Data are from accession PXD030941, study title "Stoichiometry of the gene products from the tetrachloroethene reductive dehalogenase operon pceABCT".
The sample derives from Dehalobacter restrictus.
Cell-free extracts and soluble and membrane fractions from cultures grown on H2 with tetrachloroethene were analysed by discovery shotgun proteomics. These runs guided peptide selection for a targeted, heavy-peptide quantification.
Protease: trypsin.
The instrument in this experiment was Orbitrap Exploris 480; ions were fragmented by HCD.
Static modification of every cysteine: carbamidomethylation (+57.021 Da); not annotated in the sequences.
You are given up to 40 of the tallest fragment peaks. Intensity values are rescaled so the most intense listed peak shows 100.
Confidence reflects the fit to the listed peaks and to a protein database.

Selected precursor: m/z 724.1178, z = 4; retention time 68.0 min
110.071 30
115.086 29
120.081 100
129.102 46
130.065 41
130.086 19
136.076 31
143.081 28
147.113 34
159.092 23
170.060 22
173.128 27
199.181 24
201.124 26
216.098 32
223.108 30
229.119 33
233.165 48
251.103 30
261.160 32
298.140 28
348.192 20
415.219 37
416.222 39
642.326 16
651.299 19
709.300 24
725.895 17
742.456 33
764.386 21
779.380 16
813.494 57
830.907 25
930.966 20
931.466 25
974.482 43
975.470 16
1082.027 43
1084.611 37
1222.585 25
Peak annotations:
m/z 147.113: y1 +K
m/z 642.326: y5
m/z 779.380: y6 +H
m/z 1222.585: y10
m/z 830.907: y14²⁺
m/z 930.966: y16²⁺ +TV
m/z 974.482: y17²⁺ +S
m/z 1082.027: y19²⁺ +SQ
m/z 143.081: b2 +AA
m/z 129.102: y1-H2O
m/z 130.086: y1-NH3
m/z 115.086: a2
m/z 348.192: SLF internal
m/z 110.071: imm H
m/z 120.081: imm F
m/z 136.076: imm Y
m/z 931.466: y16²⁺ 13C
Peptide: AAQSLFLSQSTVSTHISNLEHYFGQK (fairly high, 90%)
Chemical formula: C129H197N35O41 | Calculated monoisotopic mass: 2892.4406 Da | Precursor mass error: +0.5 ppm | Intensity explained: 44% | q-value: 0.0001 | Organism: Dehalobacter restrictus | Neutral mass: 2892.442 Da | Stretches of unproven order: Q3-L7, S8-Q9, T11-V12, S13-I16, S17-E20, Y22-Q25